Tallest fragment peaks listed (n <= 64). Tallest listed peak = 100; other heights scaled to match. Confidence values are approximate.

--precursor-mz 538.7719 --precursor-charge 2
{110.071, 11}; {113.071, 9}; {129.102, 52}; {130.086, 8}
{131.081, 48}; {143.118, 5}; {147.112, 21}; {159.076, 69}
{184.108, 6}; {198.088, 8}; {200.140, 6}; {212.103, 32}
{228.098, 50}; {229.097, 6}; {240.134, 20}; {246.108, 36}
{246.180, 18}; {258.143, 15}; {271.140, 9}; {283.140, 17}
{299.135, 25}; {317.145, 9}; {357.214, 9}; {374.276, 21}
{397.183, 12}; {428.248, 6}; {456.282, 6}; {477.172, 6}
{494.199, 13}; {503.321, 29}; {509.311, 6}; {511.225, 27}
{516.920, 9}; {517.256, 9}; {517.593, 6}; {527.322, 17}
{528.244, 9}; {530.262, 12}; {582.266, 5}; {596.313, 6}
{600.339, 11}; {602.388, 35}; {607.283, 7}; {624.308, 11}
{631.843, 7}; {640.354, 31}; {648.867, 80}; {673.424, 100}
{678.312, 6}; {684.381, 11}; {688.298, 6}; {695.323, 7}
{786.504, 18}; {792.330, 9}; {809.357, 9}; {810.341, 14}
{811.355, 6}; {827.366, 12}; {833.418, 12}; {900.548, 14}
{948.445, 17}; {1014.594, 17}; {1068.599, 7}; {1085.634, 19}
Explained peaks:
mz,ion
147.112,y1 +K
833.418,y7
948.445,y8 +D
688.298,b6
129.102,y1-H2O
130.086,y1-NH3
258.143,y2-H2O
283.140,b3-H2O
530.262,prec-NH3^2
Sequence: KDGSWNIEK (probable, 90%)
Chemical formula: C47H73N13O16
Precursor error: -0.5 ppm
Intensity explained: 14%
Bond coverage: 4 of 8
Source protein: glycine--tRNA ligase (Amuc_1774, B2UMN6)
Protein positions: 125-133
Organism: Akkermansia muciniphila
Neutral mass: 1075.529 Da
Order taken from the database: G3-N6, I7-E8
Probable second peptide in the scan: TGSAPNANNIAVEKVK (3+), giving b2 159.076, b3 246.108, y2 246.180, b4 317.145, y3 374.276, y4 503.321, b6 528.244, y5 602.388, y6 673.424, y7 786.504, b9 827.366, y8 900.548, y9 1014.594, y10 1085.634

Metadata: The sample analysed here came from Akkermansia muciniphila ATCC BAA-835. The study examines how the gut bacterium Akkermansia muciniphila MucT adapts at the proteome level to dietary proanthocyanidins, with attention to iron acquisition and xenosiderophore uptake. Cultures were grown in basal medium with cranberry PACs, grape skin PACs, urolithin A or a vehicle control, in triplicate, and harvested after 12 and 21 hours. Sample conditions: strain: MucT (ATCC BAA-835); material: cells; medium: basal medium; treatment: vehicle control; time: 12 h. The enzyme used for digestion was trypsin. Instrument: Orbitrap Exploris 480, HCD.